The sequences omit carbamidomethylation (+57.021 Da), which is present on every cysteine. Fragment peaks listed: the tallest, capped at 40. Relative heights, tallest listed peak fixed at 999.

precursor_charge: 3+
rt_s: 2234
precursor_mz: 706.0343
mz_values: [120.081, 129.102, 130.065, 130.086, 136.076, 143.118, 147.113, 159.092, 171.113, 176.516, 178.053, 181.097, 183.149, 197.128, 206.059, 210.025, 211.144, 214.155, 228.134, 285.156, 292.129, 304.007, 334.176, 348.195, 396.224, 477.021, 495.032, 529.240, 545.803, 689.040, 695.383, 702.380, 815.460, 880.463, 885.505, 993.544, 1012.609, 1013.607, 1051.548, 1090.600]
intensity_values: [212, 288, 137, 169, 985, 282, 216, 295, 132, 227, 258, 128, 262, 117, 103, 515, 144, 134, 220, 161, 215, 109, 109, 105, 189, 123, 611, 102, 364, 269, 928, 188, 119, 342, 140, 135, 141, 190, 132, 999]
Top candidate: GLYQGYGSTVPLGQPGLSGHK, 0.90
Modifications: none
Precursor mass error: +2.9 ppm
Intensity explained: 57%
Backbone bonds with an ion: 7 of 20
From protein: Protein ZAR1-like (ZAR1L, A6NP61)
Protein's organism: Homo sapiens
Measured neutral mass: 2115.081 Da
Cleavage: one end was not made by the enzyme
Peak annotations:
129.102  y1-H2O
130.086  y1-NH3
136.076  imm. Y
143.118  a2
147.113  y1
171.113  b2
183.149  internal-PL-CO
197.128  internal-VP
211.144  internal-PL
292.129  internal-YQ
334.176  b3
348.195  y7²⁺
396.224  internal-PLGQ
545.803  y11²⁺
695.383  y7
880.463  y9
993.544  y10
1090.600  y11

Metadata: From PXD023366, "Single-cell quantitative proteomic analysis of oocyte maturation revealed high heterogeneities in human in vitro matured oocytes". This one is from Homo sapiens. Recorded for this sample: material: oocyte (single cell); time: germinal vesicle stage; treatment: none (immature). Proteins were cut into peptides with trypsin. Fragmentation: HCD; instrument: Q Exactive HF.